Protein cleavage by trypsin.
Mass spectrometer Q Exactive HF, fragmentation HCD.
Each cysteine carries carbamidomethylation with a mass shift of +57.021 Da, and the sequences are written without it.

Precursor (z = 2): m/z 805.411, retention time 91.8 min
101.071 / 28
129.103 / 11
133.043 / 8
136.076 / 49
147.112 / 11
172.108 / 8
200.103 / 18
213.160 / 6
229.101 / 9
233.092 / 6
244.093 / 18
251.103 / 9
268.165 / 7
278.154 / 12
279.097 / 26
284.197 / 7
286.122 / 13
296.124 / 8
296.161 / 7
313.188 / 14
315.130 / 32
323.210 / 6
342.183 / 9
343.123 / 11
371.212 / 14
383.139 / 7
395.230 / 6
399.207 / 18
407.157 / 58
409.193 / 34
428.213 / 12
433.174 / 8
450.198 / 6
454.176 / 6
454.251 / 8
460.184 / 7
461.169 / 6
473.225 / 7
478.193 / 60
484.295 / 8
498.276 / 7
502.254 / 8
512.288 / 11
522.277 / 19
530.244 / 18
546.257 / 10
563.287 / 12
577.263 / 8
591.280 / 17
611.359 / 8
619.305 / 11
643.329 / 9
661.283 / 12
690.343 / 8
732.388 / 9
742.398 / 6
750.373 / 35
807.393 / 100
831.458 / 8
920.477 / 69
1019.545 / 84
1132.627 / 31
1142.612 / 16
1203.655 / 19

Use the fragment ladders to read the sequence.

A neutral mass of 1608.807 Da follows from the precursor at m/z 805.411 with charge 2+.

y ions in order from the C-terminus, measured from water plus a proton (19.018):
y1 147.112: +128.094 = K
y2 278.154: +131.042 = M
y3 409.193: +131.039 = M
y4 522.277: +113.084 = L/I
y6 750.373: +228.096 = a mass that would fit D + L/I, or E + V, or M + P, or N + N
y7 807.393: +57.020 = G
y8 920.477: +113.084 = L/I
y9 1019.545: +99.068 = V
y10 1132.627: +113.082 = L/I
y11 1203.655: +71.028 = A
From the end of the y ladder to the whole peptide (MH+): 406.16 = an unresolved gap

The b ions, taken from the N-terminus, build up from a proton (1.007):
b2 279.097: +278.090 = a mass that would fit D + Y, or F + M, or M + M(+15.99)
b3 407.157: +128.060 = Q
b4 478.193: +71.036 = A
b5 591.280: +113.087 = L/I
b6 690.343: +99.063 = V

What the steps support is <278.090>QALVLG<228.096>LMMK; they leave the rest open. L is written for L/I.

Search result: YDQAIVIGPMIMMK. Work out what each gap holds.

Gap 278.090 -> YD (278.090)
Gap 228.096 -> PM (228.093)
Peptide mass: 1608.808 Da (calculated).

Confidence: 0.99
Peak annotations:
m/z 807.393: y7
m/z 1019.545: y9
m/z 920.477: y8
m/z 478.193: b4
m/z 407.157: b3
m/z 136.076: imm Y
m/z 750.373: y6
m/z 409.193: y3
m/z 315.130: internal-DQA
m/z 1132.627: y10
m/z 101.071: imm Q
m/z 279.097: b2
m/z 1203.655: y11
m/z 522.277: y4
m/z 399.207: internal-IGPM
m/z 200.103: internal-QA
m/z 244.093: internal-DQ
m/z 591.280: b5
m/z 313.188: internal-QAI
m/z 286.122: internal-GPM
m/z 278.154: y2
m/z 428.213: internal-DQAI
m/z 147.112: y1
m/z 129.103: y1-H2O
m/z 229.101: internal-PM
m/z 251.103: a2
m/z 342.183: internal-PMI
m/z 690.343: b6
m/z 172.108: internal-QA-CO
m/z 460.184: b4-H2O
m/z 473.225: internal-PMIM
m/z 284.197: internal-AIV
m/z 268.165: internal-IGP
m/z 450.198: a4
m/z 213.160: internal-IV
m/z 461.169: b4-NH3